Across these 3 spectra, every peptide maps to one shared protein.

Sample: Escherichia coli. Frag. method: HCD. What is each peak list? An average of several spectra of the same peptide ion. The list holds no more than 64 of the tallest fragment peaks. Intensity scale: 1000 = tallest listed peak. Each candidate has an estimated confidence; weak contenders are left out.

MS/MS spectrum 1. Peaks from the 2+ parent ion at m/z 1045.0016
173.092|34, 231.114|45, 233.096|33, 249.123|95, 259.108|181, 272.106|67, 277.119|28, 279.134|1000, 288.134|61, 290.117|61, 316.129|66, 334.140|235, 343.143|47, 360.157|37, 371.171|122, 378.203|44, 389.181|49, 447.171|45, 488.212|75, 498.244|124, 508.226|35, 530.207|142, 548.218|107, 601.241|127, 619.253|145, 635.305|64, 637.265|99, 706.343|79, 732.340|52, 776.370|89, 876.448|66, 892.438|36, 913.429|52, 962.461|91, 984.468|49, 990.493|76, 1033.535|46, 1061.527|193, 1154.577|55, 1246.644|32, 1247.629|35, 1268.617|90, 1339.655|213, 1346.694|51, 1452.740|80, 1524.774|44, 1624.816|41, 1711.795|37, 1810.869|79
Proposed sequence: EFGMTAIANGIAHHGGFVPY (confidence 99%)
Identified fragments:
173.092|34 [int(TA)], 231.114|45 [none], 233.096|33 [int(MT)], 249.123|95 [a2], 259.108|181 [b2-H2O], 272.106|67 [int(GMT-H2O)], 277.119|28 [b2], 279.134|1000 [y2], 288.134|61 [none], 290.117|61 [int(GMT)], 316.129|66 [b3-H2O], 334.140|235 [b3], 343.143|47 [none], 360.157|37 [none], 371.171|122 [none], 378.203|44 [y3], 389.181|49 [none], 447.171|45 [b4-H2O], 488.212|75 [none], 498.244|124 [none], 508.226|35 [none], 530.207|142 [none], 548.218|107 [b5-H2O], 601.241|127 [none], 619.253|145 [b6-H2O], 635.305|64 [none], 637.265|99 [b6], 706.343|79 [none], 732.340|52 [b7-H2O], 776.370|89 [y7], 876.448|66 [none], 892.438|36 [none], 913.429|52 [y8], 962.461|91 [none], 984.468|49 [y9], 990.493|76 [none], 1033.535|46 [none], 1061.527|193 [none], 1154.577|55 [y11], 1246.644|32 [none], 1247.629|35 [none], 1268.617|90 [y12], 1339.655|213 [y13], 1346.694|51 [none], 1452.740|80 [y14], 1524.774|44 [none], 1624.816|41 [y16], 1711.795|37 [b17], 1810.869|79 [b18]

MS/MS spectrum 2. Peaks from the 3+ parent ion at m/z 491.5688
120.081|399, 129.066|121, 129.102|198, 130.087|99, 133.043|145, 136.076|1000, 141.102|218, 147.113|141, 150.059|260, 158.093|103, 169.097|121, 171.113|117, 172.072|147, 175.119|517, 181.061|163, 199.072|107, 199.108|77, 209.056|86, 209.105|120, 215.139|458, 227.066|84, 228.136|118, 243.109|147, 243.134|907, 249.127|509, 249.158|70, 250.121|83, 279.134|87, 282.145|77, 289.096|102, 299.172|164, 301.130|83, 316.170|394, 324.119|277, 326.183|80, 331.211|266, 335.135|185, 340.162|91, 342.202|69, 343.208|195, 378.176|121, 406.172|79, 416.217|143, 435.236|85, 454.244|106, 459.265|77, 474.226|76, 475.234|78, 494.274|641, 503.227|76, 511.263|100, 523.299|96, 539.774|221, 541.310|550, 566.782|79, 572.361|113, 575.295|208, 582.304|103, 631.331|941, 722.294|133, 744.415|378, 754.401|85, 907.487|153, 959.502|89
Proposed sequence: E[Glu->pyro-Glu]DPAGNYIHYGVR (confidence 99%)
Identified fragments:
120.081|399 [none], 129.066|121 [int(AG)], 129.102|198 [none], 130.087|99 [none], 133.043|145 [none], 136.076|1000 [immonium Y], 141.102|218 [int(PA-CO)], 147.113|141 [none], 150.059|260 [none], 158.093|103 [y1-NH3], 169.097|121 [int(PA)], 171.113|117 [none], 172.072|147 [int(GN)], 175.119|517 [y1], 181.061|163 [none], 199.072|107 [a2], 199.108|77 [none], 209.056|86 [b2-H2O], 209.105|120 [none], 215.139|458 [none], 227.066|84 [b2], 228.136|118 [none], 243.109|147 [int(AGN)], 243.134|907 [none], 249.127|509 [none], 249.158|70 [none], 250.121|83 [none], 279.134|87 [none], 282.145|77 [none], 289.096|102 [none], 299.172|164 [none], 301.130|83 [int(HY)], 316.170|394 [y5++], 324.119|277 [b3], 326.183|80 [none], 331.211|266 [y3], 335.135|185 [int(GNY)], 340.162|91 [int(PAGN)], 342.202|69 [none], 343.208|195 [none], 378.176|121 [none], 406.172|79 [int(AGNY)], 416.217|143 [y11+++], 435.236|85 [none], 454.244|106 [y7++], 459.265|77 [none], 474.226|76 [none], 475.234|78 [none], 494.274|641 [y4], 503.227|76 [int(PAGNY)], 511.263|100 [y8++], 523.299|96 [none], 539.774|221 [y9++], 541.310|550 [none], 566.782|79 [y10-NH3++], 572.361|113 [none], 575.295|208 [y10++], 582.304|103 [none], 631.331|941 [y5], 722.294|133 [none], 744.415|378 [y6], 754.401|85 [none], 907.487|153 [y7], 959.502|89 [none]

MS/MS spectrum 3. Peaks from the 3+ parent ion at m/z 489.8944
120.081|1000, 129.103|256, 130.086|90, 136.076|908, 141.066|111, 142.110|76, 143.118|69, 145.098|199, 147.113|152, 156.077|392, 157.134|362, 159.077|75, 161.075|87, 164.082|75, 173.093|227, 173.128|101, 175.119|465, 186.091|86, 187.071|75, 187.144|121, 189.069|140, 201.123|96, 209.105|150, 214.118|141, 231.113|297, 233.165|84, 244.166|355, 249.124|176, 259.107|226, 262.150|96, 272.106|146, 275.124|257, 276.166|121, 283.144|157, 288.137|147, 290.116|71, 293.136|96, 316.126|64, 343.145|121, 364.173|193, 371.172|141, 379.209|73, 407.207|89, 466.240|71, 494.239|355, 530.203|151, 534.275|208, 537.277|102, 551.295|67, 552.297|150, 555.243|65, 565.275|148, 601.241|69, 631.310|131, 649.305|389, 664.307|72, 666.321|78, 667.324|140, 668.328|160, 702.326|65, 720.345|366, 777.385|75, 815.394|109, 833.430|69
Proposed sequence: E[Glu->pyro-Glu]FGM[Oxidation]TAIAN[Deamidated]GIAHH (confidence 99%)
Identified fragments:
120.081|1000 [immonium F], 129.103|256 [none], 130.086|90 [none], 136.076|908 [none], 141.066|111 [none], 142.110|76 [none], 143.118|69 [none], 145.098|199 [none], 147.113|152 [none], 156.077|392 [y1], 157.134|362 [none], 159.077|75 [none], 161.075|87 [none], 164.082|75 [none], 173.093|227 [none], 173.128|101 [none], 175.119|465 [none], 186.091|86 [none], 187.071|75 [none], 187.144|121 [none], 189.069|140 [none], 201.123|96 [none], 209.105|150 [none], 214.118|141 [none], 231.113|297 [a2], 233.165|84 [none], 244.166|355 [none], 249.124|176 [none], 259.107|226 [b2], 262.150|96 [none], 272.106|146 [none], 275.124|257 [y2-H2O], 276.166|121 [none], 283.144|157 [none], 288.137|147 [a3], 290.116|71 [none], 293.136|96 [y2], 316.126|64 [b3], 343.145|121 [none], 364.173|193 [y3], 371.172|141 [none], 379.209|73 [int(GIAH)], 407.207|89 [none], 466.240|71 [none], 494.239|355 [none], 530.203|151 [none], 534.275|208 [y5], 537.277|102 [none], 551.295|67 [none], 552.297|150 [none], 555.243|65 [none], 565.275|148 [none], 601.241|69 [none], 631.310|131 [none], 649.305|389 [y6], 664.307|72 [none], 666.321|78 [none], 667.324|140 [none], 668.328|160 [none], 702.326|65 [none], 720.345|366 [y7], 777.385|75 [none], 815.394|109 [none], 833.430|69 [y8]

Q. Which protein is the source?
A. Transketolase 2 (tktB, P33570).

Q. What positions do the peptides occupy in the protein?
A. EDPAGNYIHYGVR (397-409), EFGMTAIANGIAHH (410-423), EFGMTAIANGIAHHGGFVPY (410-429).

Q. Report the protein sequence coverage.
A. That is 33 of 667 residues, so 5%.